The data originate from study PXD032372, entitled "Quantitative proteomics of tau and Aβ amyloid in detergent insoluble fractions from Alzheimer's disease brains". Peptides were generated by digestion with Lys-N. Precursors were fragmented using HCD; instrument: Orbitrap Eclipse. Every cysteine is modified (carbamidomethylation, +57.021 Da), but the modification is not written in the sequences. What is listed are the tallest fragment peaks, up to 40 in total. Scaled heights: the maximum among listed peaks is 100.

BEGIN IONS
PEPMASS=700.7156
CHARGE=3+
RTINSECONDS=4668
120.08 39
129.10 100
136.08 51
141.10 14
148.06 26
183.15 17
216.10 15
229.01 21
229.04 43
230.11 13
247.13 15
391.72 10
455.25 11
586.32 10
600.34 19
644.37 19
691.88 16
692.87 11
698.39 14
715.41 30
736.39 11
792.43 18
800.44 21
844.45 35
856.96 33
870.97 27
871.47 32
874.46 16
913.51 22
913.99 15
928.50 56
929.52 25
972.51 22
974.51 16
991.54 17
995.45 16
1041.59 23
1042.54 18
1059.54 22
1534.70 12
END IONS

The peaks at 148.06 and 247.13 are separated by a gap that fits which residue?
The difference is 99.07, which corresponds to valine (V), residue mass 99.07.

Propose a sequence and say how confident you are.
KTLQEVTQLSQEAQRIVE - 0.99

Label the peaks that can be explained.
mz,ion
148.06,y1
247.13,y2
391.72,b7-H2O(2+)
600.34,b5
644.37,y5
692.87,y12-NH3(2+)
698.39,y6-NH3
715.41,y6
800.44,b7
844.45,y7
870.97,b15(2+)
871.47,b15(2+) M+1
928.50,b8
972.51,y8
1041.59,b9
1059.54,y9

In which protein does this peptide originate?
Trifunctional enzyme subunit alpha, mitochondrial (HADHA, P40939), residues 111 to 128.

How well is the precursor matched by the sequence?
Using the theoretical m/z of 700.7147, one obtains an error of +1.3 ppm.

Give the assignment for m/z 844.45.
At m/z 844.45 the ion is y7, which denotes the last 7 residues (EAQRIVE), charge 1+.